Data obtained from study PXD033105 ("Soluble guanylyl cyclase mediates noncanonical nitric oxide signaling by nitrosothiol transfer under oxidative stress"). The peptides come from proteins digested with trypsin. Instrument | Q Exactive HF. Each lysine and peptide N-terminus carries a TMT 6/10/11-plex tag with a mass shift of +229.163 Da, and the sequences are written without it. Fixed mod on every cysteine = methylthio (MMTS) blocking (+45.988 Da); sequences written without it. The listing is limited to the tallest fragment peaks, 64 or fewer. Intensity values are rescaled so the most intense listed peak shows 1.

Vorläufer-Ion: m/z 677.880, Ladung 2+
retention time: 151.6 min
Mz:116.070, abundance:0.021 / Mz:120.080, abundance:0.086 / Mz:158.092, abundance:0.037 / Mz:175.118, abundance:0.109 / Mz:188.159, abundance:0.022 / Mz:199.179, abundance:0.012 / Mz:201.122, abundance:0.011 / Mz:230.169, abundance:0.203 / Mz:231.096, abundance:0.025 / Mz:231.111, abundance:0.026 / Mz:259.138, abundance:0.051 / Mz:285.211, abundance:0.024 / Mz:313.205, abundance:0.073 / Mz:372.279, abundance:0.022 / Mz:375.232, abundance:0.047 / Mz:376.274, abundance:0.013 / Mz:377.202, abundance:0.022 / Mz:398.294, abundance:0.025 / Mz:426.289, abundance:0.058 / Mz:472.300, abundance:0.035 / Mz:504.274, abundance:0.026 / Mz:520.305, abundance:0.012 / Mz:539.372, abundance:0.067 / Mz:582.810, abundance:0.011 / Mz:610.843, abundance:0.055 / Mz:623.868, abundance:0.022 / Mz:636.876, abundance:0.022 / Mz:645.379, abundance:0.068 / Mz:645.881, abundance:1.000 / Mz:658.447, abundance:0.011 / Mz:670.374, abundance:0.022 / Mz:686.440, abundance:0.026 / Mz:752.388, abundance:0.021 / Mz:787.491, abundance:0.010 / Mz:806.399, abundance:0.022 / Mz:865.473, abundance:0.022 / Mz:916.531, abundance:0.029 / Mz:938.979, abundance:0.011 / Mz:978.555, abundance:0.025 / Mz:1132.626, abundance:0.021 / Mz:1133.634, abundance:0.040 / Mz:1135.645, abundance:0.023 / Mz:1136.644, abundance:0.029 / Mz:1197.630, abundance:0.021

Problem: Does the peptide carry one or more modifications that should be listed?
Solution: Reportable modification: yes; oxidation on M1.

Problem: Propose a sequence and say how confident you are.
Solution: {"M(ox)LLFTEVTR": "confident"}

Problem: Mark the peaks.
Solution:
175.118	y1 +R
375.232	y3 +VT
504.274	y4 +E
752.388	y6 +FT
865.473	y7 +L
978.555	y8 +L
377.202	b1 +M(ox)
158.092	y1-NH3
259.138	y2-NH3
426.289	b2-CH4SO
539.372	b3-CH4SO
686.440	b4-CH4SO
787.491	b5-CH4SO
916.531	b6-CH4SO
645.881	precursor-CH4SO^2
120.080	Imm-F
230.169	whole tag

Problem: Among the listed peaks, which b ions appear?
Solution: b1.